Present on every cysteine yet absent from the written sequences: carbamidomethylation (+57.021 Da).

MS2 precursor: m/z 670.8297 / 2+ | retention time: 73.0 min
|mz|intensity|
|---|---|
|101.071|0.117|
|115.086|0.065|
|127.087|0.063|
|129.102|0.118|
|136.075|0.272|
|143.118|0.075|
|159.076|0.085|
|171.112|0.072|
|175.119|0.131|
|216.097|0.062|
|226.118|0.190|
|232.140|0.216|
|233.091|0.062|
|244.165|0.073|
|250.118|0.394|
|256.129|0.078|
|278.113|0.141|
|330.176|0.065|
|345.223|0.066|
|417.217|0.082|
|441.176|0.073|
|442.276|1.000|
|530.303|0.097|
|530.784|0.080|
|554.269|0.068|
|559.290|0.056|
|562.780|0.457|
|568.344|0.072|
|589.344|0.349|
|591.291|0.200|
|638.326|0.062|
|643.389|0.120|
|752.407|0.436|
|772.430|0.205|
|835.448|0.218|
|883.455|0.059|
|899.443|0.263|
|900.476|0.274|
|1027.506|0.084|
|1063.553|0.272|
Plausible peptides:
* NYYQELLNQR | high, 90%
Modified residues: none
Calculated mass: 1339.6521 Da
Precursor mass error: -5.4 ppm
Explained intensity: 29%
Bond coverage: 7 of 9
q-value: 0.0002
Source protein: Serine protease EDA2 (AXG93_685s1100, A0A176WHN4)
Residues: 179-188
Taxon: Marchantia polymorpha
Precursor neutral mass: 1339.645 Da
Order not fixed by the main ion series: N1-Y2, N8-Q9
Peak identities: immonium Q = 101.071 | immonium Y = 136.075 | y1 = 175.119 | a2 = 250.118 | b2 = 278.113 | y3 = 417.217 | b3 = 441.176 | y4 = 530.303 | y5 = 643.389 | y6 = 772.430 | y7-17 = 883.455 | y8 = 1063.553
Another precursor seems to contribute: TGGPQM[Oxidation]YFPLGR (2+, m/z 670.33): b2 = 159.076 | b3 = 216.097 | y2 = 232.140 | y3 = 345.223 | y4 = 442.276 | y5 = 589.344 | y6 = 752.407 | y7 = 899.443 | y8 = 1027.506

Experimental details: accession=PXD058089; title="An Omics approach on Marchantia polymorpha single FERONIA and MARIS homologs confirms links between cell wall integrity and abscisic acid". The sample comes from Marchantia polymorpha. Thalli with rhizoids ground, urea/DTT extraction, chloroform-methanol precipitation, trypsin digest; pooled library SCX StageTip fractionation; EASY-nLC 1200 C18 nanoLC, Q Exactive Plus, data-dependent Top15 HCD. Experimental condition: run type: fraction series; material: thallus with rhizoids; pooled conditions: Tak-1, Tak-2, Mpfer-1, Mpmri-1; extract: strong cation exchange fractionation; fraction: SCX fraction 7. Digestion: trypsin. Mass spectrometer Q Exactive Plus, fragmentation HCD.